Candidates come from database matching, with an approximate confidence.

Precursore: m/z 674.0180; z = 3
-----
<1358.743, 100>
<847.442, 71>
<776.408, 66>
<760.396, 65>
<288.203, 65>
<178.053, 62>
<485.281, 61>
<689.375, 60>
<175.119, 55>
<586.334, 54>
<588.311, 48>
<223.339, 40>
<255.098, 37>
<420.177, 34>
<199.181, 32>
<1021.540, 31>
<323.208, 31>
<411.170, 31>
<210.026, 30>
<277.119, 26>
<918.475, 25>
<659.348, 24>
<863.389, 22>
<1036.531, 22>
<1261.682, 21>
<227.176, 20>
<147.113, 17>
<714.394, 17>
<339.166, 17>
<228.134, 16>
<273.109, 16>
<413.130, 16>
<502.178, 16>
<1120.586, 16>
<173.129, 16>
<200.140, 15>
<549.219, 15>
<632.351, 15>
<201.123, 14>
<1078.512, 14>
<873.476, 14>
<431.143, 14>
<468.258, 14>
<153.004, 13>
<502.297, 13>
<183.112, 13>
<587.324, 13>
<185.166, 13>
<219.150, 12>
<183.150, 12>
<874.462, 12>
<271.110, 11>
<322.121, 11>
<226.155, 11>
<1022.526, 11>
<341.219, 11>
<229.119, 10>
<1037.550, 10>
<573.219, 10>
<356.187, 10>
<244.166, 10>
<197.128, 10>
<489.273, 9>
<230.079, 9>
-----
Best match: [+42.0106]-TEFELPPKYITAANDLR [0.99]
PTMs: acetylation on the N-terminus
Elemental formula: C92H142N22O29
Monoisotopic mass: 2019.0313 Da
Intensity explained: 34%
Protein match: Low specificity L-threonine aldolase (GLY1, P37303)
Order not fixed by the main ion series: T1-E2, P7-K8, A13-D15
Explained peaks:
-----
<1358.743, 100> = y12
<847.442, 71> = n/a
<776.408, 66> = n/a
<760.396, 65> = y7
<288.203, 65> = y2
<178.053, 62> = n/a
<485.281, 61> = n/a
<689.375, 60> = n/a
<175.119, 55> = y1
<586.334, 54> = n/a
<588.311, 48> = y5
<223.339, 40> = n/a
<255.098, 37> = b2-H2O
<420.177, 34> = b3
<199.181, 32> = n/a
<1021.540, 31> = n/a
<323.208, 31> = int PPK
<411.170, 31> = n/a
<210.026, 30> = n/a
<277.119, 26> = n/a
<918.475, 25> = n/a
<659.348, 24> = y6
<863.389, 22> = n/a
<1036.531, 22> = y9
<1261.682, 21> = y11
<227.176, 20> = n/a
<147.113, 17> = n/a
<714.394, 17> = n/a
<339.166, 17> = n/a
<228.134, 16> = n/a
<273.109, 16> = b2
<413.130, 16> = n/a
<502.178, 16> = n/a
<1120.586, 16> = n/a
<173.129, 16> = n/a
<200.140, 15> = n/a
<549.219, 15> = b4
<632.351, 15> = n/a
<201.123, 14> = n/a
<1078.512, 14> = n/a
<873.476, 14> = y8
<431.143, 14> = n/a
<468.258, 14> = n/a
<153.004, 13> = n/a
<502.297, 13> = n/a
<183.112, 13> = n/a
<587.324, 13> = n/a
<185.166, 13> = n/a
<219.150, 12> = n/a
<183.150, 12> = n/a
<874.462, 12> = y15^2+
<271.110, 11> = n/a
<322.121, 11> = n/a
<226.155, 11> = n/a
<1022.526, 11> = n/a
<341.219, 11> = n/a
<229.119, 10> = n/a
<1037.550, 10> = n/a
<573.219, 10> = n/a
<356.187, 10> = n/a
<244.166, 10> = n/a
<197.128, 10> = n/a
<489.273, 9> = n/a
<230.079, 9> = n/a
-----

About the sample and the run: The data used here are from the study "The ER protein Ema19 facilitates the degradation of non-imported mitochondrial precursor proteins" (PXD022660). The study covers Chlamydomonas reinhardtii and Saccharomyces cerevisiae. Recorded for this sample: material: cell lysate; medium: full medium with 2% glucose; extract: GFP-Trap co-immunoprecipitation, on-bead tryptic digest. Protein digestion was performed with trypsin. Data acquired on Q Exactive HF. Where isotope peaks gave a fragment's charge, it was converted to its singly charged m/z.